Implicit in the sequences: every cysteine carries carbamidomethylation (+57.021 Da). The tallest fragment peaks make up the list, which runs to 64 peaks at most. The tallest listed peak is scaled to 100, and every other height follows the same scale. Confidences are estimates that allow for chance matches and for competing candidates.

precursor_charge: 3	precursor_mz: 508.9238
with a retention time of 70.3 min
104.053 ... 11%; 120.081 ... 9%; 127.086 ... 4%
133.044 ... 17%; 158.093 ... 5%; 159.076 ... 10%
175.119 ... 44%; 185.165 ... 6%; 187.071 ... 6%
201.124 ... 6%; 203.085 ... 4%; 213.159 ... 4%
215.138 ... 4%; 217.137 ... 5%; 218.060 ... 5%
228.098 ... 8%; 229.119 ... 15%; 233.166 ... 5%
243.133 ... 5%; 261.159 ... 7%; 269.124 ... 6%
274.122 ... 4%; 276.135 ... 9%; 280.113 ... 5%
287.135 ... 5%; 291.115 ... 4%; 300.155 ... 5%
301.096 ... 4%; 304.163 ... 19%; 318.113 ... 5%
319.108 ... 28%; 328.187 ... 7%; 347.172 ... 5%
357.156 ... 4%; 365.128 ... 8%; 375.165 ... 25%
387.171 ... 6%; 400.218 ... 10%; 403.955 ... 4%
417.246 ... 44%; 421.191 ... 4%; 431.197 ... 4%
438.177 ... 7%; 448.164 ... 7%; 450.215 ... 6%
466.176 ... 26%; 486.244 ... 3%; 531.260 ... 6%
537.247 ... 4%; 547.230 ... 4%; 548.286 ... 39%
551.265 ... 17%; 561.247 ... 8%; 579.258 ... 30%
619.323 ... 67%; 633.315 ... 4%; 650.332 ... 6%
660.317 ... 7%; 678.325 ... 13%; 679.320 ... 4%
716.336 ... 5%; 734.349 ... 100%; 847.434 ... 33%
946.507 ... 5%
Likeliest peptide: TGCFIVIDAMLER
Probability: 99%
PTMs: only the fixed ones
Calculated monoisotopic mass: 1523.7476 Da
Precursor mass error: +1.3 ppm
Intensity explained: 86%
Backbone bonds with an ion: 11 of 12
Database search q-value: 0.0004
Order taken from the database: T1-G2
Ion assignments: {"104.05": "imm. M", "120.08": "imm. F", "133.04": "imm. C(cam)", "158.09": "y1-NH3", "159.08": "b2", "175.12": "y1", "185.17": "IV-CO internal", "187.07": "DA internal", "201.12": "ID-CO internal", "203.09": "AM internal", "213.16": "IV internal", "215.14": "LE-CO internal", "218.06": "GC internal", "229.12": "ID internal", "233.17": "FI-CO internal", "243.13": "LE internal", "261.16": "FI internal", "287.14": "y2-NH3", "291.12": "a3", "300.16": "IDA internal", "301.10": "b3-H2O", "304.16": "y2", "318.11": "DAM internal", "319.11": "b3", "328.19": "VID internal", "365.13": "GCF internal", "400.22": "y3-NH3", "417.25": "y3", "421.19": "CFI internal", "431.20": "IDAM internal", "438.18": "a4", "448.16": "b4-H2O", "466.18": "b4", "531.26": "y4-NH3", "548.29": "y4", "551.27": "a5", "561.25": "b5-H2O", "579.26": "b5", "619.32": "y5", "650.33": "a6", "660.32": "b6-H2O", "678.33": "b6", "716.34": "y6-H2O", "734.35": "y6", "847.43": "y7", "946.51": "y8"}

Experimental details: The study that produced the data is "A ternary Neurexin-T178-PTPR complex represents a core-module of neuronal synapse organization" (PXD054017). The study's record names Mus musculus and Rattus norvegicus. The proteins were cleaved with trypsin.